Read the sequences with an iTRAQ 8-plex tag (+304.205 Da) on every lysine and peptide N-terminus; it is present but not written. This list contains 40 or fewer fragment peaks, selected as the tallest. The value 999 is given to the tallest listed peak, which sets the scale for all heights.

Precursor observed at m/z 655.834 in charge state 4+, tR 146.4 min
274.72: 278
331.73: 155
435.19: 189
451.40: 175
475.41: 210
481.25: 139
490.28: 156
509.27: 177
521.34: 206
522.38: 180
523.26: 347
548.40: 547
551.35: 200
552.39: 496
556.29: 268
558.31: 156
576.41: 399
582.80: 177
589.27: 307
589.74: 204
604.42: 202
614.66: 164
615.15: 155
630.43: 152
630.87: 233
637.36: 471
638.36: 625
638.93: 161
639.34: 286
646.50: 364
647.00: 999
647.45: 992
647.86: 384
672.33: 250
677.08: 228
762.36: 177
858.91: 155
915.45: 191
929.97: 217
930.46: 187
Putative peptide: GITWGEDTLM(+15.99)EYLENPK
Conf.: fairly high, 90%
PTMs: oxidation on M10
Theoretical neutral mass: 2619.3352 Da
Matched intensity: 28%
Cleavages seen: 10 of 16
Precursor neutral mass: 2619.307 Da
Interpreted peaks: y1 = 451.40; y2 = 548.40; y2^2 = 274.72; y3^2 = 331.73; y8^2 = 672.33; y13^2 = 929.97; b2 = 475.41; b3 = 576.41; b4 = 762.36; b8^2 = 582.80; b12^2 = 858.91; b13^2 = 915.45; b3-H2O = 558.31; b9-H2O^2 = 630.43

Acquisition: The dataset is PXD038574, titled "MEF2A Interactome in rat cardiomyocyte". The sample was sourced from Rattus norvegicus. Conditions of this sample: strain: Sprague Dawley; material: primary neonatal cardiomyocytes; treatment: anti-Flag immunoprecipitation; medium: DMEM/F12 with 10% fetal bovine serum; mixed conditions: 3 Flag-MEF2A transfected and 3 non-transfected control IPs. For digestion, trypsin was used. Spectra from Orbitrap Fusion, fragmentation method CID. MS2 resolution: low (0.5 m/z tolerance).